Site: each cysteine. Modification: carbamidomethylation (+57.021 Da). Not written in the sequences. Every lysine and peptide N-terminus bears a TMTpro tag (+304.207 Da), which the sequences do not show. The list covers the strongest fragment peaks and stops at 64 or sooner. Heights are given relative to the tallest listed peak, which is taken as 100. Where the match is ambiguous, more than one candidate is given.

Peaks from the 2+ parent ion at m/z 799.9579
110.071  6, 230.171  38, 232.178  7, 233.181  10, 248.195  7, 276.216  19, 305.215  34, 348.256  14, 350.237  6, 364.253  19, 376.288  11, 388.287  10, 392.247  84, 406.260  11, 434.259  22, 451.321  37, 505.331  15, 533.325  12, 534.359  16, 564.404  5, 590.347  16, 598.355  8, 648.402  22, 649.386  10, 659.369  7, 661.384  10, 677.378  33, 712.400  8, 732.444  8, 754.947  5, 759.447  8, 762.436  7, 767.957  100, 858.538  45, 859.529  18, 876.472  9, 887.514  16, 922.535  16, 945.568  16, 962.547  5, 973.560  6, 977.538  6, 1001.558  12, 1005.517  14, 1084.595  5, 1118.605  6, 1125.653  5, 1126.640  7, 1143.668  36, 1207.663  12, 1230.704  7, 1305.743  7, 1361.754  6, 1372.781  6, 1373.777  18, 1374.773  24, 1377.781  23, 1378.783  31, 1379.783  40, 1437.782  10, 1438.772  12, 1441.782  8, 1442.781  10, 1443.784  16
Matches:
#1 SPTSPLNM[+15.9949]K 0.99
Theoretical neutral mass: 1597.8995 Da
Error: +1.1 ppm
Share of listed intensity explained: 52%
Taxon: Homo sapiens
Observed mass: 1597.901 Da
Order taken from the database: P2-T3, P5-L6
Assignments:
110.071  6 unknown, 230.171  38 unknown, 232.178  7 unknown, 233.181  10 unknown, 248.195  7 unknown, 276.216  19 unknown, 305.215  34 intact tag, 348.256  14 unknown, 350.237  6 unknown, 364.253  19 a1, 376.288  11 unknown, 388.287  10 unknown, 392.247  84 b1, 406.260  11 unknown, 434.259  22 unknown, 451.321  37 y1, 505.331  15 unknown, 533.325  12 unknown, 534.359  16 y2-CH4SO, 564.404  5 unknown, 590.347  16 b3, 598.355  8 y2, 648.402  22 y3-CH4SO, 649.386  10 a4, 659.369  7 b4-H2O, 661.384  10 unknown, 677.378  33 b4, 712.400  8 y3, 732.444  8 unknown, 754.947  5 unknown, 759.447  8 unknown, 762.436  7 unknown, 767.957  100 precursor-CH4SO²⁺, 858.538  45 y5-CH4SO, 859.529  18 unknown, 876.472  9 unknown, 887.514  16 b6, 922.535  16 y5, 945.568  16 y6-CH4SO, 962.547  5 unknown, 973.560  6 a7, 977.538  6 unknown, 1001.558  12 b7, 1005.517  14 unknown, 1084.595  5 b8-CH4SO, 1118.605  6 unknown, 1125.653  5 unknown, 1126.640  7 unknown, 1143.668  36 y8-CH4SO, 1207.663  12 y8, 1230.704  7 unknown, 1305.743  7 unknown, 1361.754  6 unknown, 1372.781  6 unknown, 1373.777  18 unknown, 1374.773  24 unknown, 1377.781  23 unknown, 1378.783  31 unknown, 1379.783  40 unknown, 1437.782  10 unknown, 1438.772  12 unknown, 1441.782  8 unknown, 1442.781  10 unknown, 1443.784  16 unknown

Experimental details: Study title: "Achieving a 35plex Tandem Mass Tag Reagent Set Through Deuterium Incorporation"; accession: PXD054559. The origin of the sample is Homo sapiens. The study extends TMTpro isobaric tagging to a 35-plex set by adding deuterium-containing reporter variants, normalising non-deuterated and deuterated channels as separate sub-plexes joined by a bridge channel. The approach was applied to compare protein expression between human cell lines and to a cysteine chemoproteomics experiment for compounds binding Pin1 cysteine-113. Proteins were subjected to digestion with trypsin. Fragmentation = HCD.